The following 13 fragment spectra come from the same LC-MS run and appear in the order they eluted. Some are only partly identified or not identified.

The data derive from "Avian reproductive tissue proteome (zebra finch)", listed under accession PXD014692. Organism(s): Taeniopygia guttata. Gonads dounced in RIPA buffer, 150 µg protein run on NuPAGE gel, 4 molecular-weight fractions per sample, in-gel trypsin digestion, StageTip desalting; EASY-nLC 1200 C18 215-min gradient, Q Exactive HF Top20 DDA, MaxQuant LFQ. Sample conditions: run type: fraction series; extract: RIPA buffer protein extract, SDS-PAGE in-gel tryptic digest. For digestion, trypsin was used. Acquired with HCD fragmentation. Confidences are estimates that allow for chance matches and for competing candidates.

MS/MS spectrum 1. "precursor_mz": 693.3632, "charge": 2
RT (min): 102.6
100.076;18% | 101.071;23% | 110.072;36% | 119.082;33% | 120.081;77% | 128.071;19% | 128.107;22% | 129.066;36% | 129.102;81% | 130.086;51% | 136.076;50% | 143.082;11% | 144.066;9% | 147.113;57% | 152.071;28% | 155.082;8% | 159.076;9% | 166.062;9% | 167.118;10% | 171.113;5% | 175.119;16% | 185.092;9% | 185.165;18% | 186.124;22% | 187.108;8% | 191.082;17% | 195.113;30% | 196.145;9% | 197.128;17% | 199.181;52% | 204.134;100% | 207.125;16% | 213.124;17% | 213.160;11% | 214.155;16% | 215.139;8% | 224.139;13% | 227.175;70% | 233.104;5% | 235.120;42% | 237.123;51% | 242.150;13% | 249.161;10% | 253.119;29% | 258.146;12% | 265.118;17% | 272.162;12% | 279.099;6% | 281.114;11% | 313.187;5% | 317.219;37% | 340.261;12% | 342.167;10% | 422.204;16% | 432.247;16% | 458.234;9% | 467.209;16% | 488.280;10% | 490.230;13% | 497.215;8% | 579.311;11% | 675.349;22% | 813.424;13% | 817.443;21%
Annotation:
147.113: y1
488.280: y6
817.443: y9
213.124: b2
342.167: b3
129.102: y1-H2O
130.086: y1-NH3
272.162: y3-NH3
195.113: b2-H2O
128.107: a1
Peptide matches:
* [+42.0106]-LGENLDTLGAAAAK: 0.35

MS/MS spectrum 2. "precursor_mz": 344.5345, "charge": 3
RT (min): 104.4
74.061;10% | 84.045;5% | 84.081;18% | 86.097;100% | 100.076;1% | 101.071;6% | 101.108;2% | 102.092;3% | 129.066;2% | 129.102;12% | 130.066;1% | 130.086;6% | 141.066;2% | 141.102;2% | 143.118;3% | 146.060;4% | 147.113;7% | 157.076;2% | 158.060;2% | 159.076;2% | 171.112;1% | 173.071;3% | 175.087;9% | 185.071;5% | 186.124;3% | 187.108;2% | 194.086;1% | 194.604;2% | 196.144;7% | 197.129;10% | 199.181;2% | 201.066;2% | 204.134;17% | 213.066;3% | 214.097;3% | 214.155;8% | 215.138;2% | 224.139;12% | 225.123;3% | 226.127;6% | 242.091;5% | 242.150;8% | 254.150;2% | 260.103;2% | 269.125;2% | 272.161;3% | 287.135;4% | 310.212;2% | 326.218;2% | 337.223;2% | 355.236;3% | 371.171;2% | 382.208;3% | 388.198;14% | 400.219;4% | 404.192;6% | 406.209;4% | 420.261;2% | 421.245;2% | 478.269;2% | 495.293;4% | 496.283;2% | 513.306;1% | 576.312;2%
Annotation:
147.113: y1
74.061: y1(2+)
204.134: y2
406.209: y3
576.312: y5
242.150: b2
355.236: b3
513.306: b5
129.102: y1-H2O
130.086: y1-NH3
186.124: y2-H2O
187.108: y2-NH3
388.198: y3-H2O
224.139: b2-H2O
225.123: b2-NH3
337.223: b3-H2O
495.293: b5-H2O
496.283: b5-NH3
101.071: a1
214.155: a2
141.066: internal TG-H2O
143.118: internal GL-CO
159.076: internal TG
171.112: internal GL
197.129: internal IT-H2O
215.138: internal IT
254.150: internal ITG-H2O
260.103: internal W[+15.9949]G
272.161: internal ITG
84.045: imm(Q-NH3)
84.081: imm(K-NH3)
86.097: imm(L/I)
101.108: imm(K)
Peptide matches:
* QLITGLW[+15.9949]GK: 0.90

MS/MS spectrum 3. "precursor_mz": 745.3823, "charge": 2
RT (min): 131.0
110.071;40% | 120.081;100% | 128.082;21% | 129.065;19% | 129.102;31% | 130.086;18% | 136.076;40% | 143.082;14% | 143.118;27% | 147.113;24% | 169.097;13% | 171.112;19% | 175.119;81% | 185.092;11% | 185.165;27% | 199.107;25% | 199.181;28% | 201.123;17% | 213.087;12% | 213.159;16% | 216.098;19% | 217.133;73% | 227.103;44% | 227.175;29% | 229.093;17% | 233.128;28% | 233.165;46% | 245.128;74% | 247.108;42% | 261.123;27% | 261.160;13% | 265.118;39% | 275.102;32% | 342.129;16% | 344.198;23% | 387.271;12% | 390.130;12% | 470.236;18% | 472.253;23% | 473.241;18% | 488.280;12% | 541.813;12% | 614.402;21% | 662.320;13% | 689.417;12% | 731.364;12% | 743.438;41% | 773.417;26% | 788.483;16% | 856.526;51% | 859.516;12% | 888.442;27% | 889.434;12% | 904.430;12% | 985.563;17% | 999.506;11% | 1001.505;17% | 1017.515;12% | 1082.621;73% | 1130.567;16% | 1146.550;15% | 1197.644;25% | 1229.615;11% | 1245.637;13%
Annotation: none made
Peptide matches: unidentified

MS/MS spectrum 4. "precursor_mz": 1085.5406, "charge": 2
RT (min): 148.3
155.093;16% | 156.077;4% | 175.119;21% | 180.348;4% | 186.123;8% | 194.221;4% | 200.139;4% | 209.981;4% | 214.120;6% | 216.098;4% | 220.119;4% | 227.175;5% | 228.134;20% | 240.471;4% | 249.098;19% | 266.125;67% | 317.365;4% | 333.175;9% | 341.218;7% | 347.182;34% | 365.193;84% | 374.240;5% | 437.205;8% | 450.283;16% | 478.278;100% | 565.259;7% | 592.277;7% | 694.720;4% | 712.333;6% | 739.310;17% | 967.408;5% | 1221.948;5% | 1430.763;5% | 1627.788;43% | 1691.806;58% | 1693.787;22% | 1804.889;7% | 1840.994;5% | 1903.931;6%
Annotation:
333.175: y3
592.277: y5
739.310: y6
967.408: y8
1691.806: y15
1804.889: y16
1903.931: y17
266.125: b2
365.193: b3
478.278: b4
1430.763: b13
1627.788: y15-CH4SO
249.098: b2-NH3
347.182: b3-H2O
450.283: a4
200.139: internal QV-CO
216.098: internal QS
227.175: internal LL
228.134: internal QV
341.218: internal QVI
Peptide matches:
* HQVIPGLEQSLLDM[+15.9949]C[+57.0215]VGEK selected as M+1: 0.90

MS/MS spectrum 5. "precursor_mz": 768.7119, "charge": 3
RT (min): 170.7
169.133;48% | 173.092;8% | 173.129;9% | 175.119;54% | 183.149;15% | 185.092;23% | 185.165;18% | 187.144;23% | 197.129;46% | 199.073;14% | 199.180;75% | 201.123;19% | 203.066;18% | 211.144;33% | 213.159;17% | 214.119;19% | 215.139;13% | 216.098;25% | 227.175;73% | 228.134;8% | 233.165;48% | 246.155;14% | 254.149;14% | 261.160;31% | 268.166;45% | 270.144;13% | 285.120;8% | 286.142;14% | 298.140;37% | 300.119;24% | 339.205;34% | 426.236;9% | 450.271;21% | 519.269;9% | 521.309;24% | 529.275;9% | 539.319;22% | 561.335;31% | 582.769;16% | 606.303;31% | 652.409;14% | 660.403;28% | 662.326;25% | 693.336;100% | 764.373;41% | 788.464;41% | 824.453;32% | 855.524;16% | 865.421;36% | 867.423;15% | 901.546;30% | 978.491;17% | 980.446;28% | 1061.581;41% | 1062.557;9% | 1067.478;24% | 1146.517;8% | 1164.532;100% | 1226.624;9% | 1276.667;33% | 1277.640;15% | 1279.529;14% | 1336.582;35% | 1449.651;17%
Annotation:
175.119: y1
246.155: y2
519.269: y4
606.303: y5
693.336: y6
764.373: y7
865.421: y8
980.446: y9
1067.478: y10
1164.532: y11
582.769: y11(2+)
1336.582: y13
1449.651: y14
203.066: b2
1146.517: y11-H2O
298.140: b3-H2O
268.166: internal PVA
286.142: internal LGD
300.119: internal DPS
339.205: internal PVAA
426.236: internal PVAAS
539.319: internal PVAASL
Peptide matches:
* DSIPVAASLLGDPSDTASSC[+57.0215]LAR selected as M+1: 0.99

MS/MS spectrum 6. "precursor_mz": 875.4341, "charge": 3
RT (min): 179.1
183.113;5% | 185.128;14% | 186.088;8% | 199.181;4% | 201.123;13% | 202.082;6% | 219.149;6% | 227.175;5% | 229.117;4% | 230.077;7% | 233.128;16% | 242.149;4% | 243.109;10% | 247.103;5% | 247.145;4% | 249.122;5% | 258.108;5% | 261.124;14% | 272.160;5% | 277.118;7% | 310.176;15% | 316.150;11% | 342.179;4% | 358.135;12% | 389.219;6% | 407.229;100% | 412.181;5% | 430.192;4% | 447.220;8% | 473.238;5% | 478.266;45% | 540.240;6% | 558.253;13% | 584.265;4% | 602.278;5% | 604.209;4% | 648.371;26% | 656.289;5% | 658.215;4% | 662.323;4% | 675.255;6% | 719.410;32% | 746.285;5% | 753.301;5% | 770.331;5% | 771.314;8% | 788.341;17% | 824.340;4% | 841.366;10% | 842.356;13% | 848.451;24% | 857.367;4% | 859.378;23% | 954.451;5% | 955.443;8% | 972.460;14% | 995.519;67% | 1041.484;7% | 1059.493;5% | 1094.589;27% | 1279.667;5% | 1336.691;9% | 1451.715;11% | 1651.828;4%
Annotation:
310.176: y2
407.229: y3
478.266: y4
648.371: y6
719.410: y7
848.451: y8
995.519: y9
1094.589: y10
1279.667: y12
1336.691: y13
1451.715: y14
1651.828: y16
185.128: b2
272.160: b3
473.238: b5
602.278: b6
788.341: b8
859.378: b9
972.460: b10
1059.493: b11
389.219: y3-H2O
584.265: b6-H2O
656.289: b7-NH3
770.331: b8-H2O
771.314: b8-NH3
841.366: b9-H2O
842.356: b9-NH3
954.451: b10-H2O
955.443: b10-NH3
1041.484: b11-H2O
183.113: internal IS-H2O
186.088: internal GQ
201.123: internal IS
202.082: internal SN
219.149: internal VF-CO
229.117: internal LD
230.077: internal DGG
233.128: internal PY-CO
242.149: internal AGL
243.109: internal GGQ
247.145: internal VF
249.122: internal FE-CO
258.108: internal ADA
261.124: internal PY
277.118: internal FE
316.150: internal SLD
342.179: internal GGQV
358.135: internal DGGQ
Peptide matches:
* AISNSEADAISLDGGQVFEAGLAPYK selected as M+1: 0.99

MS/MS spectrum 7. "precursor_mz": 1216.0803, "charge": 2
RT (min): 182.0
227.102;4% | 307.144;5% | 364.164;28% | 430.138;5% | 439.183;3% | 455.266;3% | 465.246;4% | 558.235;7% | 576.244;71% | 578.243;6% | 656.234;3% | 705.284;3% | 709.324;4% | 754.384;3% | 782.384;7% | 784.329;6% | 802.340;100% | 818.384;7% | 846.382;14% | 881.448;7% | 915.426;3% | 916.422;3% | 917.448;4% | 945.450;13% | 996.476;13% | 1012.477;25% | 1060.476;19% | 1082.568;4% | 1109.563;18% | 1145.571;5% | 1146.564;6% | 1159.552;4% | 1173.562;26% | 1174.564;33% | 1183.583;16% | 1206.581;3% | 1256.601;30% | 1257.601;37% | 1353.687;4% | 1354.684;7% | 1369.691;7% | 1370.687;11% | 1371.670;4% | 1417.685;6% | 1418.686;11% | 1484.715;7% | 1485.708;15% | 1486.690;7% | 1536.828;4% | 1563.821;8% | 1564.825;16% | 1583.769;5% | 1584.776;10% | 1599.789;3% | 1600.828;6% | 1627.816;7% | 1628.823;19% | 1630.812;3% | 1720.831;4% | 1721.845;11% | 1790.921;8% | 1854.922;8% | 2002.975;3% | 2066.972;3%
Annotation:
307.144: y2
364.164: y3
576.244: y5
705.284: y6
802.340: y7
915.426: y8
1012.477: y9
1159.552: y10
1256.601: y11
1369.691: y12
1484.715: y13
1583.769: y14
1720.831: y15
709.324: b6
846.382: b7
945.450: b8
1060.476: b9
1173.562: b10
1417.685: b12
1627.816: b14
558.235: y5-H2O
784.329: y7-H2O
782.384: b7-CH4SO
881.448: b8-CH4SO
996.476: b9-CH4SO
1109.563: b10-CH4SO
1353.687: b12-CH4SO
1563.821: b14-CH4SO
818.384: a7
1145.571: a10
1206.581: precursor-NH3(2+)
227.102: internal PE
430.138: internal PDGC[+57.0215]
439.183: internal PEPD
455.266: internal IPFP
465.246: internal LHVD
656.234: internal PEPDGC[+57.0215]
916.422: y8 M+1
1146.564: a10 M+1
1174.564: b10 M+1
1257.601: y11 M+1
1354.684: b12-CH4SO M+1
1370.687: y12 M+1
1418.686: b12 M+1
1485.708: y13 M+1
1564.825: b14-CH4SO M+1
1584.776: y14 M+1
1628.823: b14 M+1
1721.845: y15 M+1
Peptide matches:
* VYGEM[+15.9949]LHVDIPFPIPEPDGC[+57.0215]K selected as M+2: 0.99

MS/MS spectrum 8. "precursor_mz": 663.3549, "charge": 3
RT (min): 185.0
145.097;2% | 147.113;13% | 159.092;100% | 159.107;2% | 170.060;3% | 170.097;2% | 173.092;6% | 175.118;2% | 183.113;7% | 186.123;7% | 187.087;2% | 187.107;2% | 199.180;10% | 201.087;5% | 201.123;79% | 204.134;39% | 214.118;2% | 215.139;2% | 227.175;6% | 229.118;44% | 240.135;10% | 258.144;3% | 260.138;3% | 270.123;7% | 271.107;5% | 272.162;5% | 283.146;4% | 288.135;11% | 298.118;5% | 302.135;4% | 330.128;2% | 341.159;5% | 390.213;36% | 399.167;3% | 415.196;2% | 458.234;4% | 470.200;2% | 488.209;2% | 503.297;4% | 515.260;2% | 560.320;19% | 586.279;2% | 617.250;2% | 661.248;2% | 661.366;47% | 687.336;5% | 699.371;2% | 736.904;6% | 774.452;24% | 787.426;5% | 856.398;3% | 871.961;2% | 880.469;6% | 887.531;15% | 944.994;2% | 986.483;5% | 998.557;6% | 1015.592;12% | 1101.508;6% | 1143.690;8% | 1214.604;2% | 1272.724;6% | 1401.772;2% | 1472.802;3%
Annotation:
147.113: y1
204.134: y2
390.213: y3
503.297: y4
560.320: y5
661.366: y6
774.452: y7
887.531: y8
1015.592: y9
1143.690: y10
1272.724: y11
1401.772: y12
1472.802: y13
736.904: y13(2+)
787.426: y14(2+)
880.469: y15(2+)
944.994: y16(2+)
229.118: b2
415.196: b3
1101.508: b9
1214.604: b10
186.123: y2-H2O
187.107: y2-NH3
998.557: y9-NH3
871.961: y15-NH3(2+)
201.123: a2
145.097: internal TA-CO
173.092: internal TA
199.180: internal LI-CO
201.087: internal AE
215.139: internal IT
227.175: internal LI
240.135: internal EK-H2O
258.144: internal EK
260.138: internal WT-CO
270.123: internal WT-H2O
272.162: internal ITG
288.135: internal WT
302.135: internal TAE
330.128: internal AEE
159.092: imm(W)
Peptide matches:
* VQ[+0.9840]WTAEEKQLITGLWGK: 0.99

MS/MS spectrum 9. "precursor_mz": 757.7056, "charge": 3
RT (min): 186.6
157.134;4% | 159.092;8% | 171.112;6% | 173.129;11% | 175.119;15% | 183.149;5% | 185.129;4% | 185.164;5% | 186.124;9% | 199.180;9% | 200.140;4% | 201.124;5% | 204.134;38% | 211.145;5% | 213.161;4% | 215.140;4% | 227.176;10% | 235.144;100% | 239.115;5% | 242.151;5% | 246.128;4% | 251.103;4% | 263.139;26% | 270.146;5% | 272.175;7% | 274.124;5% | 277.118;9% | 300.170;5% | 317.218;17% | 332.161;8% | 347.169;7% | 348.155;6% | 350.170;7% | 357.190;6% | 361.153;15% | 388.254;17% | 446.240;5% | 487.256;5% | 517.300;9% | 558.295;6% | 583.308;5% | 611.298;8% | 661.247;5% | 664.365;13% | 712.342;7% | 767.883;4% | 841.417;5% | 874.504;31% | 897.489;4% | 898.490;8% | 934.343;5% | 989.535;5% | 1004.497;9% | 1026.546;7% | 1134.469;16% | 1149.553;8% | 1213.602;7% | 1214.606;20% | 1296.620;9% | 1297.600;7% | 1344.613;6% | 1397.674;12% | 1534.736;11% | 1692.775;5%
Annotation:
204.134: y2
317.218: y3
388.254: y4
517.300: y5
664.365: y6
874.504: y8
989.535: y9
1149.553: y10
1296.620: y11
1397.674: y12
1534.736: y13
767.883: y13(2+)
1004.497: y17(2+)
263.139: b2
350.170: b3
186.124: y2-H2O
332.161: b3-H2O
235.144: a2
157.134: internal AI-CO
171.112: internal IG
173.129: internal SI-CO
183.149: internal PL-CO
185.129: internal AI
201.124: internal SI
211.145: internal PL
239.115: internal HT
242.151: internal AIG
246.128: internal IC[+57.0215]-CO
251.103: internal YS
274.124: internal IC[+57.0215]
277.118: internal FE
348.155: internal FEA
361.153: internal SIC[+57.0215]
487.256: internal PLFE
558.295: internal PLFEA
Peptide matches:
* VYSIC[+57.0215]IHTFC[+57.0215]DPLFEAIGK selected as M+1: 0.99

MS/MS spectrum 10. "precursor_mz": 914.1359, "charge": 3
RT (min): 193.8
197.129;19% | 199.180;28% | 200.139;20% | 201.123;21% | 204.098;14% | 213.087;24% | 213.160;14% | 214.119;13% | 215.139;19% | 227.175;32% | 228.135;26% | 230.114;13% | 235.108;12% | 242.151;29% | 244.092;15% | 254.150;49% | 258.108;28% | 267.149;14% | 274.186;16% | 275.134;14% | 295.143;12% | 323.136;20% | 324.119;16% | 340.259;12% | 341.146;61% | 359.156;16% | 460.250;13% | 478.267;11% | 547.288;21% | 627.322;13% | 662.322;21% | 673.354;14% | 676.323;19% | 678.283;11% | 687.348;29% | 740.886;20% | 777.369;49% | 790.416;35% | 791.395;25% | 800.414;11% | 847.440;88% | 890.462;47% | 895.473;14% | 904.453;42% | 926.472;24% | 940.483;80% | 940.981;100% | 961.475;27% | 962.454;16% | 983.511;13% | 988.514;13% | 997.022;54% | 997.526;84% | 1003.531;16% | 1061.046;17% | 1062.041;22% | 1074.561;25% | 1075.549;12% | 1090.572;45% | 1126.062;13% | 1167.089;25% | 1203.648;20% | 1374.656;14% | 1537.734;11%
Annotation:
274.186: y2
460.250: y4
547.288: y5
676.323: y6
777.369: y7
890.462: y8
1003.531: y9
1090.572: y10
1203.648: y11
678.283: b5
904.453: b7
961.475: b8
1074.561: b9
1374.656: b12
1537.734: b13
Peptide matches:
* RN[+0.9840]DYQLIGIQDGYLSLLTESGEVR: 0.50
* RNDYQ[+0.9840]LIGIQDGYLSLLTESGEVR: 0.45
Too few site-determining ions to place the modification firmly.

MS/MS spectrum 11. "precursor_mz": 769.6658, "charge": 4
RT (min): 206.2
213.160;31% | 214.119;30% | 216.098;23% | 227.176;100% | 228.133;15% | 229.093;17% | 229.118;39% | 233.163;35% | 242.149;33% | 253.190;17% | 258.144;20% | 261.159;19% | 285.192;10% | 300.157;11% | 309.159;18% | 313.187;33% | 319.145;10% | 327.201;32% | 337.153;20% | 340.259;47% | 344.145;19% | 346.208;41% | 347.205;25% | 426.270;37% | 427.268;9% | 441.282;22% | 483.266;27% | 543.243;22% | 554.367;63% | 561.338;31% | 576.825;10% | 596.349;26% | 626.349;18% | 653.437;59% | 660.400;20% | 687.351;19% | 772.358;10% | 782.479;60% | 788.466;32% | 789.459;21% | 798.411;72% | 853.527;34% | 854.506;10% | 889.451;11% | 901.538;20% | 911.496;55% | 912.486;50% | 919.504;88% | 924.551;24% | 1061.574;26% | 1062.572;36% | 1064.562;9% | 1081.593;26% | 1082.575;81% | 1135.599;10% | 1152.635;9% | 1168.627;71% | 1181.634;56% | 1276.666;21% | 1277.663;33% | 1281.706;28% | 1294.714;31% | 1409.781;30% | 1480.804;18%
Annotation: none made
Peptide matches: unassigned

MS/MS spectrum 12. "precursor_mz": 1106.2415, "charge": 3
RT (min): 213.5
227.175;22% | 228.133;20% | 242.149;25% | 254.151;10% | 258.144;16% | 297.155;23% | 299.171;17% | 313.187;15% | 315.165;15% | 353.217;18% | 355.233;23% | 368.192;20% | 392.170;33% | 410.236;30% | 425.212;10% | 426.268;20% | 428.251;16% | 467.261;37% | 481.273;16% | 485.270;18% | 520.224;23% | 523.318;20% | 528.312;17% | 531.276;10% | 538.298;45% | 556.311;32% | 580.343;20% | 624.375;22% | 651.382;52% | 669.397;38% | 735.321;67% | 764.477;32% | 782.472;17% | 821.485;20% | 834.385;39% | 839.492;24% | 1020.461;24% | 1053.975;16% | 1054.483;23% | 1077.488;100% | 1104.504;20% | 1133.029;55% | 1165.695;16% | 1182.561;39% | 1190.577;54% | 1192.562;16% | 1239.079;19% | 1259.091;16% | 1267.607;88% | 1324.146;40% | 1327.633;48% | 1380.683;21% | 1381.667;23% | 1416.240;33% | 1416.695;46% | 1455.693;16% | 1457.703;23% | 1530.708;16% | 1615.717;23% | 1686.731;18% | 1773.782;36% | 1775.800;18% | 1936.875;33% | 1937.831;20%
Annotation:
392.170: y3
520.224: y4
735.321: y6
834.385: y7
1020.461: y8
1077.488: y9
1190.577: y10
1327.633: y11
1455.693: y12
1615.717: y13
1686.731: y14
1773.782: y15
1936.875: y16
1053.975: y18(2+)
1104.504: y19(2+)
1133.029: y20(2+)
1182.561: y21(2+)
1239.079: y22(2+)
1267.607: y23(2+)
1324.146: y24(2+)
1380.683: y25(2+)
242.149: b3
299.171: b4
485.270: b6
556.311: b7
669.397: b8
782.472: b9
839.492: b10
1259.091: y23-NH3(2+)
368.192: b5-H2O
467.261: b6-H2O
538.298: b7-H2O
651.382: b8-H2O
764.477: b9-H2O
821.485: b10-H2O
528.312: a7
227.175: internal LL
258.144: internal LGS
297.155: internal VSQ-H2O
315.165: internal VSQ
355.233: internal ALLG
1054.483: y18(2+) M+1
Peptide matches:
* GALGSVALLGLVGTGIYSAC[+57.0215]QHLGWVSQQGC[+57.0215]R selected as M+1: 0.90

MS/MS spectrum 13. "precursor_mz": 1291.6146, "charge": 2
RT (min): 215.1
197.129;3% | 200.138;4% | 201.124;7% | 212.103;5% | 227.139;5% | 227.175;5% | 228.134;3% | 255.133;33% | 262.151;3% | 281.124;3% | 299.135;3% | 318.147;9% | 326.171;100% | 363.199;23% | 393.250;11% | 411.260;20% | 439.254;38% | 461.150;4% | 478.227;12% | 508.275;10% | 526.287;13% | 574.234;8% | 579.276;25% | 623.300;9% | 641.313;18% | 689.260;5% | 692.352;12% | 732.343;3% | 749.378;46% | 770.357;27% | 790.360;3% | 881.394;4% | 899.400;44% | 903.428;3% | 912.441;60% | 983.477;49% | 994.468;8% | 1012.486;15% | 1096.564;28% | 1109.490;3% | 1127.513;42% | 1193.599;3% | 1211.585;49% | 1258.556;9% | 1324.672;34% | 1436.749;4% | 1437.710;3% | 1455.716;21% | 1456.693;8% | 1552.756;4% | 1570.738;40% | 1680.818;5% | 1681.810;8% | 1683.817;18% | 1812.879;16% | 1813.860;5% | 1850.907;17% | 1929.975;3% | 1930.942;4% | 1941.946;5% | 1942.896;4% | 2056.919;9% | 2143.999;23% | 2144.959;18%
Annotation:
262.151: y2
363.199: y3
478.227: y4
579.276: y5
692.352: y6
749.378: y7
912.441: y8
983.477: y9
1096.564: y10
1211.585: y11
1324.672: y12
1455.716: y13
1570.738: y14
1683.817: y15
1812.879: y16
2056.919: y18
2143.999: y19
255.133: b2
326.171: b3
439.254: b4
526.287: b5
641.313: b6
770.357: b7
899.400: b8
1012.486: b9
1127.513: b10
1258.556: b11
732.343: y7-NH3
1437.710: y13-H2O
508.275: b5-H2O
623.300: b6-H2O
881.394: b8-H2O
994.468: b9-H2O
1109.490: b10-H2O
227.139: a2
411.260: a4
201.124: internal IS
461.150: internal SDEE
Peptide matches:
* [+26.0157]-LDAISDEELDMLDLAYGLTDTSR: 0.90